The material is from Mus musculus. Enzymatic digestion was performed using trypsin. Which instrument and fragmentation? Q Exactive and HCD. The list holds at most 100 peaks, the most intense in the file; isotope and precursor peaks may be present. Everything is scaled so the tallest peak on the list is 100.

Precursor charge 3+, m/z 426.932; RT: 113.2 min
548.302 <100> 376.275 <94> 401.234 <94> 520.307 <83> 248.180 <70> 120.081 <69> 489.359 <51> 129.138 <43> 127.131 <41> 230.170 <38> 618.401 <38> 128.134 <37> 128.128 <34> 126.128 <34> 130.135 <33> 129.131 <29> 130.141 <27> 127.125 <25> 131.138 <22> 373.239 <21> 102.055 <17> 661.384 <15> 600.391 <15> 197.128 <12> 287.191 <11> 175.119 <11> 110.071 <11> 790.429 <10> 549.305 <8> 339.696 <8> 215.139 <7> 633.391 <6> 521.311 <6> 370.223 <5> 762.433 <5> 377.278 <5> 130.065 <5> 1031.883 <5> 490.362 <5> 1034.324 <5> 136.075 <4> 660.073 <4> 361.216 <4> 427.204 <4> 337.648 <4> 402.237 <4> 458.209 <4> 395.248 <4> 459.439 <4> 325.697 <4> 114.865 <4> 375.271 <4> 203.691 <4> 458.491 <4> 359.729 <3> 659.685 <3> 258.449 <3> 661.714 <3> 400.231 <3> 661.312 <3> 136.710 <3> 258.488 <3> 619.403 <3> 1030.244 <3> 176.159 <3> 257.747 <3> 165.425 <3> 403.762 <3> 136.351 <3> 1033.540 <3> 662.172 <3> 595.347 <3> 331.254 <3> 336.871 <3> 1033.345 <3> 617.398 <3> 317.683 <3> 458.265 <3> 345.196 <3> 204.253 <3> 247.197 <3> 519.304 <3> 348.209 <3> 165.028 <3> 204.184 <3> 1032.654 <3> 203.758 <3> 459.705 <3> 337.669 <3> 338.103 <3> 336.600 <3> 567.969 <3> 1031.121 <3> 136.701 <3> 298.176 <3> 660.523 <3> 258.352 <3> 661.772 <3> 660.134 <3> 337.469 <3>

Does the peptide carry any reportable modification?
Yes. Modification(s): a TMT 6/10/11-plex tag on the N-terminus and a TMT 6/10/11-plex tag on K7.

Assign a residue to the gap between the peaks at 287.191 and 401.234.
The step is 114.043; asparagine (N) has residue mass 114.043 and matches it.

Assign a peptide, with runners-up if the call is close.
(+229.16)-GNFLEIK(+229.16)
Assignment confidence: 0.98

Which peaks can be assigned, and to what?
mz,ion
102.055,E immonium
120.081,F immonium
126.128,reporter ion
127.125,reporter ion
127.131,reporter ion
128.128,reporter ion
128.134,reporter ion
129.131,reporter ion
129.138,reporter ion
130.135,reporter ion
130.141,reporter ion
131.138,reporter ion
230.170,cleaved tag
287.191,b1
373.239,a2
376.275,y1
377.278,y1 isotope
401.234,b2
402.237,b2 isotope
489.359,y2
490.362,y2 isotope
520.307,a3
521.311,a3 isotope
548.302,b3
549.305,b3 isotope
600.391,y3-H2O
618.401,y3
619.403,y3 isotope
633.391,a4
661.384,b4
762.433,a5
790.429,b5

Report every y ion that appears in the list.
y1, y2 and y3.

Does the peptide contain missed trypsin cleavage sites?
None were missed.

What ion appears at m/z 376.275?
It is y1 at m/z 376.275: the last residue (K), charge 1+.